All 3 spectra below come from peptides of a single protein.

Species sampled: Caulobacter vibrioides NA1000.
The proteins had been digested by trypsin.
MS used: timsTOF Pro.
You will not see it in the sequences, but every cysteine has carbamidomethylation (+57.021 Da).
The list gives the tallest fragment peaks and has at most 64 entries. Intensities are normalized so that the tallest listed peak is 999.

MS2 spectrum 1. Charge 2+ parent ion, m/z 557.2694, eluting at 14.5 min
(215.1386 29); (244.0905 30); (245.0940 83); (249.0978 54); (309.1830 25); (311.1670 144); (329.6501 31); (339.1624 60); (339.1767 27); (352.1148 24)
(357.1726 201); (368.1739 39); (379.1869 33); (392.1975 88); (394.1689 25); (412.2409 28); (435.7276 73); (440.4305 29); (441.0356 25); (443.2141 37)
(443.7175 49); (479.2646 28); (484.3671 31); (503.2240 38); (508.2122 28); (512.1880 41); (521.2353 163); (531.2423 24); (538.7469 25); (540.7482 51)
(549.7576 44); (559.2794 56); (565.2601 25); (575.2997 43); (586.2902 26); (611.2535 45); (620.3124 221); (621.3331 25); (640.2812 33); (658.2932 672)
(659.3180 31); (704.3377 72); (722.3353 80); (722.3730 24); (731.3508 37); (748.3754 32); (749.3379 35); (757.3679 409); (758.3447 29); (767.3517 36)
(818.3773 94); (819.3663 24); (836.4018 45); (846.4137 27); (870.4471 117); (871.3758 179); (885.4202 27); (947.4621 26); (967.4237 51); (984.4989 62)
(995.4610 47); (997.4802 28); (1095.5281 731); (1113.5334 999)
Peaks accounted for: y3 +NMK 392.1975, y4 +E 521.2353, y5 +H 658.2932, y5++ 329.6501, y6 +V 757.3679, y6++ 379.1869, y7 +L 870.4471, y7++ 435.7276, y8 +N 984.4989, b2 +EN 244.0905, b3 +L 357.1726, b6 +VHE 722.3353, b7 +N 836.4018, b8 +M 967.4237, y4-H2O 503.2240, y5-H2O 640.2812, b3-H2O 339.1624, b5-H2O 575.2997, b6-H2O 704.3377, b7-H2O 818.3773, b7-NH3 819.3663, prec 1113.5334, int. HENM 512.1880
Best candidate: ENLVHENMK
Confidence: 99%
Close rivals: none

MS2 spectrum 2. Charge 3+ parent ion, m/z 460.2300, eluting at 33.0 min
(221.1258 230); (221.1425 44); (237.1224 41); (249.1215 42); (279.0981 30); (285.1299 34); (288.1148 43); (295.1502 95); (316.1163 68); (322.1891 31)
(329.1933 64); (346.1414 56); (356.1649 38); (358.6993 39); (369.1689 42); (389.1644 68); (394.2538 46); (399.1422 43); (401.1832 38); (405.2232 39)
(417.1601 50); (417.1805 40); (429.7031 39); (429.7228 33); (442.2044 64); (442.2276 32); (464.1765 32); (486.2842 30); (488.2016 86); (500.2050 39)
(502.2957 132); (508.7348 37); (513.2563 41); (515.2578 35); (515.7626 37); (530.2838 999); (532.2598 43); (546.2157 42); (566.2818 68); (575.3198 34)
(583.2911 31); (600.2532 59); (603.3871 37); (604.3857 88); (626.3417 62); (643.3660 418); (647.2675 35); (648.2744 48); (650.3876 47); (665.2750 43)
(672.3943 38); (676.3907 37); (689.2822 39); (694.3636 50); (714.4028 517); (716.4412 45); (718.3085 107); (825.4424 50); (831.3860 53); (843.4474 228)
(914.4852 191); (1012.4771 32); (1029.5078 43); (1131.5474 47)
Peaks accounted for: y4 530.2838, y5 +L 643.3660, y5++ 322.1891, y6 +A 714.4028, y7 +E 843.4474, y8 +A 914.4852, y9 +D 1029.5078, y9++ 515.2578, b2 +TF 249.1215, b6 665.2750, y2-NH3 295.1502, y4-NH3 513.2563, y5-NH3 626.3417, y7-H2O 825.4424, y9-NH3 1012.4771, b6-H2O 647.2675, b7-H2O 718.3085, b8-H2O 831.3860, a2 221.1258, int. TDAE 417.1601, y9++ iso1 515.7626
Best candidate: TFTDAEALAFHR
Confidence: 99%
Close rivals: none

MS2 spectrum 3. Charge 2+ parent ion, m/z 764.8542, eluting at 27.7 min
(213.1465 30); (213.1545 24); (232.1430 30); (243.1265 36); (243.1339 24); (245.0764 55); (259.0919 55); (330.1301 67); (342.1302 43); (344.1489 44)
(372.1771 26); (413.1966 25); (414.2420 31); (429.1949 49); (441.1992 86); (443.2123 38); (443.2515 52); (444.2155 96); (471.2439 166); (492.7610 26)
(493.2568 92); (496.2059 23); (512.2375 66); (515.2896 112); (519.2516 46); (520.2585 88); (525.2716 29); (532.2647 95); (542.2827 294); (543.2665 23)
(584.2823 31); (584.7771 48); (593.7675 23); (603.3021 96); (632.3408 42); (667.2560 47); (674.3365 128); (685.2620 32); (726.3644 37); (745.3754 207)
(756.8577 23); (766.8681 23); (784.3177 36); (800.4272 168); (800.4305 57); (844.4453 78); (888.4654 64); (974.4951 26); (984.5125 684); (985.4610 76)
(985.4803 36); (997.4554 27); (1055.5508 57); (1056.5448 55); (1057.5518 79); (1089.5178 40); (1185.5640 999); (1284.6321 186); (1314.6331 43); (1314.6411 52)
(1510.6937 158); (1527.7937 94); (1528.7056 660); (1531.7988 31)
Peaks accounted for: y2 +GR 232.1430, y4 +YH 532.2647, y5 +A 603.3021, y6 +A 674.3365, y7 +A 745.3754, y8 +V 844.4453, y11 +PDE 1185.5640, y12 +V 1284.6321, b2 +ED 245.0764, b3 +V 344.1489, b4 +P 441.1992, b6 +DE 685.2620, b10 997.4554, y11-H2O++ 584.2823, y11-NH3++ 584.7771, b6-H2O 667.2560, prec 1528.7056, int. PDE 342.1302, int. PDEVA 512.2375
Best candidate: EDVPDEVAAAYHGR
Confidence: 99%
Close rivals: none
Likely interfering peptide: VLEEAPSPALSAEGR, 2+, precursor 763.39. Ions: b4 471.2439, y5 519.2516, b5 542.2827, y6 632.3408, b7 726.3644, y8 800.4272, y10 984.5125, y11 1055.5508

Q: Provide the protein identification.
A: NADP-dependent malic enzyme (CCNA_03663, A0A0H3CFK2).

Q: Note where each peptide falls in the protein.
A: TFTDAEALAFHR (13-24), EDVPDEVAAAYHGR (366-379), ENLVHENMK (485-493).

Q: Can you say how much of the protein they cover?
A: They cover 5% of the protein, 35 of its 766 residues.